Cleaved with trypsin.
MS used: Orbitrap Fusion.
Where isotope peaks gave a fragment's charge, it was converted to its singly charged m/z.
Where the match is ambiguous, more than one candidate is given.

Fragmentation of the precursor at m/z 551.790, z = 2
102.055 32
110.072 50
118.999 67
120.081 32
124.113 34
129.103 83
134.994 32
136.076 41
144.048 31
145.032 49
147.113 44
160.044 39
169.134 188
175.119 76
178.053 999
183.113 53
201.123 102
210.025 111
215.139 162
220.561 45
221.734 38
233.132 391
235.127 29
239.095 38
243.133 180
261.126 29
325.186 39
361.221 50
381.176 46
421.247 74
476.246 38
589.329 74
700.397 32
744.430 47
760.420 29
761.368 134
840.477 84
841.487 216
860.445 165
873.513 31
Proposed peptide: LEVGDIDVSR, almost certain
Explained intensity: 19%
Bonds covered: 5 of 9
Annotated peaks: imm. E at 102.055, y1 at 175.119, a2 at 215.139, b2 at 243.133, y3 at 361.221, y4 at 476.246, y5 at 589.329, y8 at 860.445